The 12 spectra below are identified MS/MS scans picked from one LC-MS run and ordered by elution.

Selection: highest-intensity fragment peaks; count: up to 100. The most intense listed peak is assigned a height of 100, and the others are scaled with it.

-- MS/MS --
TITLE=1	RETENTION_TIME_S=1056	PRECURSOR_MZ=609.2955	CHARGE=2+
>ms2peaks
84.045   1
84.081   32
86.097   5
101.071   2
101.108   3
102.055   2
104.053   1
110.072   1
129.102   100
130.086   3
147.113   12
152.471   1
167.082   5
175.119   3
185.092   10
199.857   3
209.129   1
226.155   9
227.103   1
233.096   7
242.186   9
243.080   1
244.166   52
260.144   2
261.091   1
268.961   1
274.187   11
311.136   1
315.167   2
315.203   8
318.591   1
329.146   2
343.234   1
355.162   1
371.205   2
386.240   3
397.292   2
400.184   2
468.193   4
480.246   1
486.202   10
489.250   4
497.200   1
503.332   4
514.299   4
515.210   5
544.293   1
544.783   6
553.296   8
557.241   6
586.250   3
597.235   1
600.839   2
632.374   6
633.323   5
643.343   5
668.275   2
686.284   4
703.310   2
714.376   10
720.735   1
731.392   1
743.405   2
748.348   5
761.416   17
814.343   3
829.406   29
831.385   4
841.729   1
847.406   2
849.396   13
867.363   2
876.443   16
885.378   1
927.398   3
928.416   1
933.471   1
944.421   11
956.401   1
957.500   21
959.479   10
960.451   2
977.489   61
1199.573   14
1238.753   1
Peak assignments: 147.113: y1 | 244.166: y2 | 315.203: y3 | 386.240: y4 | 514.299: y5 | 643.343: y6 | 714.376: y7 | 829.406: y8 | 957.500: y9 | 261.091: b2 | 129.102: y1-H2O | 130.086: y1-NH3 | 226.155: y2-H2O | 243.080: b2-H2O | 486.202: b4-H2O | 557.241: b5-H2O | 686.284: b6-H2O | 814.343: b7-H2O | 885.378: b8-H2O | 102.055: a1 | 233.096: a2 | 311.136: internal AEQ-H2O | 315.167: internal KDA | 329.146: internal AEQ | 400.184: internal AEQA | 84.045: Imm-E-H2O | 84.081: Imm-K-NH3 | 101.071: Imm-Q | 101.108: Imm-K | 104.053: Imm-M
Ranking:
* EMKDAEQAAPK (prob. 99%)
PTMs: none
Chemical formula: C50H84N14O19S

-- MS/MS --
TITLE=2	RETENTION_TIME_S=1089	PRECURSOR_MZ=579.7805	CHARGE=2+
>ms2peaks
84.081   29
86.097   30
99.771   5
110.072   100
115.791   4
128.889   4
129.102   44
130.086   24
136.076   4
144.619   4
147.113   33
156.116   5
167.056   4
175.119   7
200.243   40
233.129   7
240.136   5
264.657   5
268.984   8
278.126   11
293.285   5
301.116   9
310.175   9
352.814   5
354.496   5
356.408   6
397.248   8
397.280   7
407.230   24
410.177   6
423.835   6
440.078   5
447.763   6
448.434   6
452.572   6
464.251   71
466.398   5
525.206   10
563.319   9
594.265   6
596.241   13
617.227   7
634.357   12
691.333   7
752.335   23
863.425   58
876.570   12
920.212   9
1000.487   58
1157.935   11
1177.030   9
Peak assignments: 147.113: y1 | 310.175: y2 | 407.230: y3 | 464.251: y4 | 563.319: y5 | 634.357: y6 | 863.425: y8 | 1000.487: y9 | 410.177: b4 | 525.206: b5 | 596.241: b6 | 752.335: b8 | 129.102: y1-H2O | 130.086: y1-NH3 | 278.126: b3-H2O | 301.116: internal NDA | 84.081: Imm-K-NH3 | 110.072: Imm-H | 136.076: Imm-Y
Ranking:
* SAHNDAVGPYK (prob. 99%)
PTMs: none
Chemical formula: C50H75N15O17

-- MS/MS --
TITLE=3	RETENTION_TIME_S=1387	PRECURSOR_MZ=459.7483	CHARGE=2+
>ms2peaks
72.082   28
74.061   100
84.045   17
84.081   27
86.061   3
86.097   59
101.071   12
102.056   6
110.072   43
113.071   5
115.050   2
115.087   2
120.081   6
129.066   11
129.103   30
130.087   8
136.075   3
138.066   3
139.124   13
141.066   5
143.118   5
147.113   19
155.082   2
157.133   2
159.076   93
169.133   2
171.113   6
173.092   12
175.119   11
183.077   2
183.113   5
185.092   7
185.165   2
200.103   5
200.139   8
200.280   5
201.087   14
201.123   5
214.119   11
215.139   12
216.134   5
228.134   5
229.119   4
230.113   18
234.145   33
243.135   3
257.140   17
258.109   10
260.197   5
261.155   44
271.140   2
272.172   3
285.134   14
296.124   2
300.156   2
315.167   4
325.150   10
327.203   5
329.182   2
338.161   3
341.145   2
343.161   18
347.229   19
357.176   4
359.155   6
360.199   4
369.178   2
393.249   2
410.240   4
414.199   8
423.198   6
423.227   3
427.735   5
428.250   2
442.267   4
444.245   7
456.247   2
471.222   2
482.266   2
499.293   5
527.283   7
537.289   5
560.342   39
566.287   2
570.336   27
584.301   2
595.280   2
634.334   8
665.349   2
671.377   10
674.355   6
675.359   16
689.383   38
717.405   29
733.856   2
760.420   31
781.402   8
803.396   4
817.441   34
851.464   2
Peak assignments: 147.113: y1 | 234.145: y2 | 347.229: y3 | 560.342: y5 | 689.383: y6 | 760.420: y7 | 817.441: y8 | 159.076: b2 | 230.113: b3 | 359.155: b4 | 129.103: y1-H2O | 130.087: y1-NH3 | 216.134: y2-H2O | 444.245: y4-NH3 | 671.377: y6-H2O | 141.066: b2-H2O | 341.145: b4-H2O | 74.061: a1 | 101.071: internal GA-CO | 129.066: internal GA | 173.092: internal AE-CO | 183.077: internal AE-H2O | 183.113: internal IS-H2O | 200.139: internal NI-CO | 201.087: internal AE | 201.123: internal IS | 214.119: internal VN | 228.134: internal NI | 229.119: internal EV | 258.109: internal GAE | 300.156: internal AEV | 315.167: internal NIS | 325.150: internal EVN-H2O | 327.203: internal VNI | 343.161: internal EVN | 414.199: internal AEVN | 456.247: internal EVNI | 72.082: Imm-V | 84.045: Imm-E-H2O | 84.081: Imm-K-NH3 | 86.097: Imm-L/I | 102.056: Imm-E
Ranking:
* TGAEVNISK (prob. 99%)
PTMs: none
Chemical formula: C38H67N11O15
Likely interfering peptide: LENSLANR (2+), giving 175.119: y1 | 243.135: b2 | 357.176: b3 | 360.199: y3 | 674.355: y6 | 803.396: y7

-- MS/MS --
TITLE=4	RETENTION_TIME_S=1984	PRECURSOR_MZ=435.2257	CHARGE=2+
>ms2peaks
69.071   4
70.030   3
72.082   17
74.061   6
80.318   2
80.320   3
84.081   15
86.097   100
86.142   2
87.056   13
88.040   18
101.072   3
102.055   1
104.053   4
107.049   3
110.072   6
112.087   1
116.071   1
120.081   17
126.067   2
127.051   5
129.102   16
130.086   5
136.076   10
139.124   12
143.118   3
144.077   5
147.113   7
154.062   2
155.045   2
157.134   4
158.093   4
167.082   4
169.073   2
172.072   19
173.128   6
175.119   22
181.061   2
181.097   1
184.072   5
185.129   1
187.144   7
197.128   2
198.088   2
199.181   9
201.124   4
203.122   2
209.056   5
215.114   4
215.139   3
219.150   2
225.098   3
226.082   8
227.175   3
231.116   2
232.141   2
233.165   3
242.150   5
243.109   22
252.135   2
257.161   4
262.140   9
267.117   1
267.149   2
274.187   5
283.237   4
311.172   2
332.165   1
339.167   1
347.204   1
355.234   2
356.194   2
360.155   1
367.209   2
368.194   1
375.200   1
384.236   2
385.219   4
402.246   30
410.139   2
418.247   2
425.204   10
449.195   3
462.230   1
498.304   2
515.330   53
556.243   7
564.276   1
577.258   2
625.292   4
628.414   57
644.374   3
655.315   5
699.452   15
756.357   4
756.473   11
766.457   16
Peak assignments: 147.113: y1 | 262.140: y2 | 425.204: y3 | 556.243: y4 | 655.315: y5 | 756.357: y6 | 215.139: b2 | 129.102: y1-H2O | 130.086: y1-NH3 | 197.128: b2-H2O | 187.144: a2 | 332.165: internal TVM | 410.139: internal MYD | 72.082: Imm-V | 74.061: Imm-T | 84.081: Imm-K-NH3 | 86.097: Imm-L/I | 88.040: Imm-D | 104.053: Imm-M | 136.076: Imm-Y
Ranking:
* ITVMYDK (prob. 99%)
PTMs: none
Chemical formula: C39H64N8O12S
Likely interfering peptide: NGALIQVR (2+), giving 172.072: b2 | 175.119: y1 | 243.109: b3 | 274.187: y2 | 356.194: b4 | 402.246: y3 | 515.330: y4 | 628.414: y5 | 699.452: y6 | 756.473: y7

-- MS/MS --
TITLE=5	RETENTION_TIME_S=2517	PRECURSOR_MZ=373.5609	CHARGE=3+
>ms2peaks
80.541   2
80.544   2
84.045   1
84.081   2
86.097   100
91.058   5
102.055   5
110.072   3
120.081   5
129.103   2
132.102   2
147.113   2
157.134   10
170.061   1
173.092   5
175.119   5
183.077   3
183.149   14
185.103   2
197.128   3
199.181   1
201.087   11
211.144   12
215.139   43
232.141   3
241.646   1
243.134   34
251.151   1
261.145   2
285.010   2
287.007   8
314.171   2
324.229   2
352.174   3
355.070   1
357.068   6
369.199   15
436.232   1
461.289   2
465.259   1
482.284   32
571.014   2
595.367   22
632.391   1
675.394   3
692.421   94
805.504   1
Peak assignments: 175.119: y1 | 232.141: y2 | 369.199: y3 | 185.103: y3^2 | 482.284: y4 | 241.646: y4^2 | 595.367: y5 | 692.421: y6 | 805.504: y7 | 243.134: b2 | 314.171: b3 | 352.174: y3-NH3 | 465.259: y4-NH3 | 675.394: y6-NH3 | 215.139: a2 | 173.092: internal EA-CO | 183.077: internal EA-H2O | 183.149: internal IP-CO | 201.087: internal EA | 211.144: internal IP | 251.151: internal IH | 324.229: internal IPL | 461.289: internal PLIH | 84.045: Imm-E-H2O | 86.097: Imm-L/I | 102.055: Imm-E | 110.072: Imm-H
Ranking:
* IEAIPLIHGR (prob. 99%)
PTMs: none
Chemical formula: C51H87N15O13

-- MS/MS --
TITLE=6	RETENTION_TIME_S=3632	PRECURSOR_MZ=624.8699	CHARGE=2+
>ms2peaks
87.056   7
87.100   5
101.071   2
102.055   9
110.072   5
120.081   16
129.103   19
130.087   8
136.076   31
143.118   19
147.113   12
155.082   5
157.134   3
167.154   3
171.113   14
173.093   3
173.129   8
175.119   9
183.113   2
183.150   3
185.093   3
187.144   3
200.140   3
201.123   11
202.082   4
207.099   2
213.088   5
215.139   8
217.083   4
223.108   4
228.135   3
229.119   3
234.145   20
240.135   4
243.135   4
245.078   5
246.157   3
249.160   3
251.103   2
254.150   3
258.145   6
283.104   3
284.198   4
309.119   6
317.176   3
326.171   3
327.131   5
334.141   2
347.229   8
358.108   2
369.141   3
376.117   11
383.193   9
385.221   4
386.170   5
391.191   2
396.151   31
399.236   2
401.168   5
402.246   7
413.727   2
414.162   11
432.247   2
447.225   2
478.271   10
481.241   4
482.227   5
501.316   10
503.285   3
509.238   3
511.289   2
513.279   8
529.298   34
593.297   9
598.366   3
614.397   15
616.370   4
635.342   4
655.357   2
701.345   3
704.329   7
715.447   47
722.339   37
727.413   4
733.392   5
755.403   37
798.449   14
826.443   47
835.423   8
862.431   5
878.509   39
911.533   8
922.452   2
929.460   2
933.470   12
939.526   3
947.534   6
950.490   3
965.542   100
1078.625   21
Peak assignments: 175.119: y1 | 402.246: y3 | 501.316: y4 | 614.397: y5 | 715.447: y6 | 878.509: y7 | 965.542: y8 | 1078.625: y9 | 171.113: b2 | 284.198: b3 | 635.342: b6 | 385.221: y3-NH3 | 947.534: y8-H2O | 143.118: a2 | 87.056: Imm-N | 136.076: Imm-Y
Ranking:
* GIISYTLVNIR (prob. 99%)
PTMs: none
Chemical formula: C57H97N15O16
Likely interfering peptide: RLENLEAIAEGFPGVEK (3+), giving 147.113: y1 | 399.236: b3 | 432.247: y4 | 513.279: b4 | 529.298: y5 | 733.392: y7 | 755.403: b6 | 826.443: b7 | 862.431: y8 | 933.470: y9 | 939.526: b8

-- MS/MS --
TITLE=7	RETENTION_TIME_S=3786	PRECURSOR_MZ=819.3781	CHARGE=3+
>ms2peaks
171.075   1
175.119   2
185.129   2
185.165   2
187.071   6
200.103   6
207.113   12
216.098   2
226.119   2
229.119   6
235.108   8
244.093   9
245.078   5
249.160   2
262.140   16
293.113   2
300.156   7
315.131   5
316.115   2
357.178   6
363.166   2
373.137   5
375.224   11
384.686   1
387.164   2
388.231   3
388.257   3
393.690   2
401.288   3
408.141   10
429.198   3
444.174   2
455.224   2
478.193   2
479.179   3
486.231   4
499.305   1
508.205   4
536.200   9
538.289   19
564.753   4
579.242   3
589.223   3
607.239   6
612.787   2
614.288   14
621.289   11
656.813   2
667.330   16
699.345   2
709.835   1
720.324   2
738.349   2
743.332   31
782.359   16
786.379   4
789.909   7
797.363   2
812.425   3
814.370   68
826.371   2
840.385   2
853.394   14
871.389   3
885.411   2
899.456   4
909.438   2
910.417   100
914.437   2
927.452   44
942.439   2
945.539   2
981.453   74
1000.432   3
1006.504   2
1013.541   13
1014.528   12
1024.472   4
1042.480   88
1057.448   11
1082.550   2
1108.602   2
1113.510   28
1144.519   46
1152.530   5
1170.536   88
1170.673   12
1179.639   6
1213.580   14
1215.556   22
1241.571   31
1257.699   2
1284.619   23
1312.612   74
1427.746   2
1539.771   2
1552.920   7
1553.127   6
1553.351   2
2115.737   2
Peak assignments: 262.140: y2 | 375.224: y3 | 538.289: y4 | 667.330: y5 | 782.359: y6 | 853.394: y7 | 910.417: y8 | 981.453: y9 | 1144.519: y10 | 1215.556: y11 | 387.164: b3 | 486.231: b4 | 614.288: b5 | 743.332: b6 | 814.370: b7 | 927.452: b8 | 1042.480: b9 | 1113.510: b10 | 1170.536: b11 | 1241.571: b12 | 621.289: b12^2 | 1312.612: b13 | 656.813: b13^2 | 738.349: b14^2 | 235.108: b4-NH3^2 | 363.166: b6-H2O^2 | 909.438: b8-H2O | 455.224: b8-H2O^2 | 1024.472: b9-H2O | 1152.530: b11-H2O | 786.379: a7 | 899.456: a8 | 1213.580: a12 | 1284.619: a13 | 185.129: internal AL | 187.071: internal DA | 200.103: internal AGA | 229.119: internal LD | 244.093: internal DAG | 245.078: internal DE | 293.113: internal EY | 300.156: internal ALD | 315.131: internal DAGA | 316.115: internal ADE | 357.178: internal VQE | 373.137: internal GADE | 408.141: internal DEY | 429.198: internal EALD | 479.179: internal ADEY
Ranking:
* DDRVQEALDAGAAYAGADEYIDK (prob. 99%)
PTMs: none
Chemical formula: C104H158N28O41

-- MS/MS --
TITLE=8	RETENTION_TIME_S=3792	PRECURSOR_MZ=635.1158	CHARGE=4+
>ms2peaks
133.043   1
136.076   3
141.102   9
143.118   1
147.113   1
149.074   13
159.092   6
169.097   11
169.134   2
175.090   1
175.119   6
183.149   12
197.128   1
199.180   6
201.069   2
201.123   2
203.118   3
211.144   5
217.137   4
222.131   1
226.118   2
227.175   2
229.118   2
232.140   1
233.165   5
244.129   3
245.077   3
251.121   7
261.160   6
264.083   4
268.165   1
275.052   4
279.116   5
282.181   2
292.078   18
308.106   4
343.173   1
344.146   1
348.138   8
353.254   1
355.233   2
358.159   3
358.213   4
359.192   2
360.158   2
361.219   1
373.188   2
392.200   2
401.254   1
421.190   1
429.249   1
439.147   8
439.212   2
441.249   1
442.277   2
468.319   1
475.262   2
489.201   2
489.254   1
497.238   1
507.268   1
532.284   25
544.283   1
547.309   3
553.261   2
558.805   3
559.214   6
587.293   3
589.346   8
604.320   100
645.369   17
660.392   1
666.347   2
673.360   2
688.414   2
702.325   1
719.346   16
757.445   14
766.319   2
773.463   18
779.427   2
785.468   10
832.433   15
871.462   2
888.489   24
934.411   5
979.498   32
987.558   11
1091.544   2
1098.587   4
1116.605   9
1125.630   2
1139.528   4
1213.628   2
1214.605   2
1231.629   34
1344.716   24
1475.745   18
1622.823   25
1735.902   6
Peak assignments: 147.113: y1 | 547.309: y5 | 660.392: y6 | 757.445: y7 | 227.175: b2 | 355.233: b4 | 468.319: b5 | 359.192: y3-H2O | 987.558: b20-NH3^2 | 199.180: a2 | 133.043: Imm-C(cam)
Ranking:
* IIAGLLKPSSGSVQVC[Carbamidomethyl]GIPLGLETK (prob. 90%)
PTMs: carbamidomethylation on C16
Chemical formula: C113H197N29O34S
Likely interfering peptide: MC[Carbamidomethyl]FIDPFQGR (2+), giving 175.119: y1 | 232.140: y2 | 292.078: b2 | 439.147: b3 | 507.268: y4 | 604.320: y5 | 719.346: y6 | 832.433: y7 | 979.498: y8 | 1139.528: y9

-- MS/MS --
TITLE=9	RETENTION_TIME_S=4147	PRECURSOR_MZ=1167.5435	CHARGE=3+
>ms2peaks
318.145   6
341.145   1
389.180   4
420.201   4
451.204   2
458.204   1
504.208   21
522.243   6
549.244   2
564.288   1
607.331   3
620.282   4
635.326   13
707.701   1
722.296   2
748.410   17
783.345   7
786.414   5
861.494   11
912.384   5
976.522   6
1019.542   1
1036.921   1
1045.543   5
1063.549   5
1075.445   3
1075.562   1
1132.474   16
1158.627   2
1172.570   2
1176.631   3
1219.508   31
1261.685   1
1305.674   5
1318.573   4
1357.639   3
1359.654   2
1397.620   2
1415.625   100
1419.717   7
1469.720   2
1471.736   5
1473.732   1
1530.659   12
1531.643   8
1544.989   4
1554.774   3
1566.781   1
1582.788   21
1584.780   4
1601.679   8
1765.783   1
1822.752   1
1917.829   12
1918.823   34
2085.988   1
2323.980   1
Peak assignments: 420.201: y3 | 549.244: y4 | 620.282: y5 | 783.345: y6 | 912.384: y7 | 1075.445: y8 | 1132.474: y9 | 1219.508: y10 | 1318.573: y11 | 1415.625: y12 | 1530.659: y13 | 1601.679: y14 | 1918.823: y17 | 451.204: b5 | 522.243: b6 | 635.326: b7 | 748.410: b8 | 861.494: b9 | 976.522: b10 | 1063.549: b11 | 1176.631: b12 | 1305.674: b13 | 1419.717: b14 | 1582.788: b15 | 2085.988: b20 | 1397.620: y12-H2O | 1045.543: b11-H2O | 1158.627: b12-H2O | 607.331: a7 | 318.145: internal YPG | 389.180: internal PGYA | 504.208: internal ENYP
Ranking:
* AHGGQAILIDSLENYPGYADPVSGYEYAENMR (prob. 99%)
PTMs: none
Chemical formula: C154H226N40O52S

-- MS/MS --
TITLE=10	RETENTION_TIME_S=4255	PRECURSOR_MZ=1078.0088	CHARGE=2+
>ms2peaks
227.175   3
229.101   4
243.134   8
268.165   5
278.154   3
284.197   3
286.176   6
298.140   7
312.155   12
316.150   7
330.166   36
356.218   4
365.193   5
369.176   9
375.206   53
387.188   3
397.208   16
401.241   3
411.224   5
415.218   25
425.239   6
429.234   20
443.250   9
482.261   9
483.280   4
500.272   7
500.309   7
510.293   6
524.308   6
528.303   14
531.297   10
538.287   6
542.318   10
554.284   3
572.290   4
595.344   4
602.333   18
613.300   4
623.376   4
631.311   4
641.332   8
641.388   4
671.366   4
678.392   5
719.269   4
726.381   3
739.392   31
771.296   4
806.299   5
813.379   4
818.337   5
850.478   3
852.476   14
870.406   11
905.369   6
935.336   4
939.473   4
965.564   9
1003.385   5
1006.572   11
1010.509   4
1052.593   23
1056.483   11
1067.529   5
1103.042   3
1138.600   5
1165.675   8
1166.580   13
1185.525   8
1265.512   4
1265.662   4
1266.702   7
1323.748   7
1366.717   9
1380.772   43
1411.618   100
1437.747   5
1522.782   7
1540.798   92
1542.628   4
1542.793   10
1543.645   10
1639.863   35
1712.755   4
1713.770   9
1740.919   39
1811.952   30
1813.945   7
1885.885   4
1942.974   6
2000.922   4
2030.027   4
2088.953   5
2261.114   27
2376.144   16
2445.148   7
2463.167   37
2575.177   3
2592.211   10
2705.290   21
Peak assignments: 641.332: y5 | 813.379: y7 | 870.406: y8 | 1056.483: y9 | 1185.525: y10 | 1411.618: y12 | 1712.755: y15 | 330.166: b3 | 443.250: b4 | 500.272: b5 | 312.155: b3-H2O | 425.239: b4-H2O | 482.261: b5-H2O | 595.344: b6-H2O | 726.381: b7-H2O
Ranking:
* LSELGLMPEEWGGDTMYVK (prob. 95%)
PTMs: none
Chemical formula: C96H147N21O31S2

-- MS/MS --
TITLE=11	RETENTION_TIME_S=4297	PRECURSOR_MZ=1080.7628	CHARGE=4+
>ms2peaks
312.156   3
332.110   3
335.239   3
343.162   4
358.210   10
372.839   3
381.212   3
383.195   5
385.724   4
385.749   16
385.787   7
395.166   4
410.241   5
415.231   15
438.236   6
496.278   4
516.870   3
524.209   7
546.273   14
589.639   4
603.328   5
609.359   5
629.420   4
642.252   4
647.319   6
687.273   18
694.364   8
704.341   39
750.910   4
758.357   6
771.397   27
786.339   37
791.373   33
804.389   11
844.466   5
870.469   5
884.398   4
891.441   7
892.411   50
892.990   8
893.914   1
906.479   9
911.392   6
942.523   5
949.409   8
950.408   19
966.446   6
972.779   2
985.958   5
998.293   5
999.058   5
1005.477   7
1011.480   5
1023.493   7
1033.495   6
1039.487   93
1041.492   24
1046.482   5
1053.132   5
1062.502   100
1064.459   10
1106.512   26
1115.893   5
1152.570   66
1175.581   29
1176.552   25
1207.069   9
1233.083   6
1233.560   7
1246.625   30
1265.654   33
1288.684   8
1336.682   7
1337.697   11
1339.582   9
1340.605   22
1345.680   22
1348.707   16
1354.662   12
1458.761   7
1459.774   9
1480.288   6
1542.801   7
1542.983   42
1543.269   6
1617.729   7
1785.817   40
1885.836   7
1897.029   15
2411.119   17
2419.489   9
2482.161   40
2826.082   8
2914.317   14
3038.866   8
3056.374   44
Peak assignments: 358.210: y3 | 415.231: y4 | 546.273: y5 | 647.319: y6 | 704.341: y7 | 791.373: y8 | 892.411: y9 | 1039.487: y10 | 1152.570: y11 | 1265.654: y12 | 1336.682: y13 | 395.166: b4 | 524.209: b5 | 687.273: b6 | 786.339: b7 | 949.409: b8 | 1339.582: b11 | 1041.492: b18^2 | 884.398: b15-NH3^2 | 1340.605: b24-NH3^2 | 332.110: internal SED | 1337.697: y13 M+1
Ranking:
* AHADEYVYNLYTDKTPSIEQAASEDTAAILFTSGTMGNPK (prob. 90%)
PTMs: none
Chemical formula: C189H287N47O67S

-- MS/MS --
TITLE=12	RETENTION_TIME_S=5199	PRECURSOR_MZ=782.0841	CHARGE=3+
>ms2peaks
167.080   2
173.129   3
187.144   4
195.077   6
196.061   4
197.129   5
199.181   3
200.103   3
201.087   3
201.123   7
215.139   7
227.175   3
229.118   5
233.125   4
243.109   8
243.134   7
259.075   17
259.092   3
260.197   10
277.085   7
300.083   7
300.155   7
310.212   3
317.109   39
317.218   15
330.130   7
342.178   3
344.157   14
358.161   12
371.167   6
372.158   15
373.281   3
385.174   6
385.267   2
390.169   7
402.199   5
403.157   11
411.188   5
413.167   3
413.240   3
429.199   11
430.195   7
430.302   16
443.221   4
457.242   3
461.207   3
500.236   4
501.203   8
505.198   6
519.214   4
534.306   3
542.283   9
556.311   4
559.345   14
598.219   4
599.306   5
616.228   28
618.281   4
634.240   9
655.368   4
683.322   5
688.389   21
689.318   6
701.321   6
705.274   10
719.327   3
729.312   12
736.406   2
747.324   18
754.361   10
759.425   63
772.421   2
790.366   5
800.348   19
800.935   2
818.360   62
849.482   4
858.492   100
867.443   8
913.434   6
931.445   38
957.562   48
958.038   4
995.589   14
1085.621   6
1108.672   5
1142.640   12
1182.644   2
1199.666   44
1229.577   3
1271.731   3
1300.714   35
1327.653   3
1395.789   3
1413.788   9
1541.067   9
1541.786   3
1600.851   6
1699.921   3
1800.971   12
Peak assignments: 260.197: y2 | 317.218: y3 | 430.302: y4 | 559.345: y5 | 688.389: y6 | 759.425: y7 | 858.492: y8 | 957.562: y9 | 1085.621: y10 | 1142.640: y11 | 1199.666: y12 | 1300.714: y13 | 1413.788: y14 | 277.085: b2 | 390.169: b3 | 519.214: b4 | 634.240: b5 | 747.324: b6 | 818.360: b7 | 931.445: b8 | 534.306: y10-H2O^2 | 1182.644: y12-NH3 | 1395.789: y14-H2O | 259.075: b2-H2O | 372.158: b3-H2O | 501.203: b4-H2O | 616.228: b5-H2O | 683.322: b6-CH4SO | 729.312: b6-H2O | 754.361: b7-CH4SO | 800.348: b7-H2O | 867.443: b8-CH4SO | 913.434: b8-H2O | 719.327: a6 | 790.366: a7 | 187.144: internal LT-CO | 197.129: internal LT-H2O | 199.181: internal IL-CO | 201.087: internal AE | 201.123: internal DI-CO | 215.139: internal LT | 227.175: internal IL | 229.118: internal DI | 243.109: internal GGQ | 243.134: internal LE | 259.092: internal EE | 300.155: internal DIA | 330.130: internal AEE | 342.178: internal GGQV | 344.157: internal TGGQ | 358.161: internal LED | 413.240: internal DIAI | 429.199: internal EDIA | 505.198: internal M[Oxidation]LED
Ranking:
* EM[Oxidation]LEDIAILTGGQVVAEELGIK (prob. 99%)
PTMs: oxidation on M2
Chemical formula: C102H174N24O36S

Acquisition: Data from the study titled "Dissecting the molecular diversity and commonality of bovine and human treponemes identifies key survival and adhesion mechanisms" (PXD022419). Recorded for this sample: organism: Treponema phagedenis; material: cell pellet. Cleavage enzyme: trypsin. The instrument used was Q Exactive.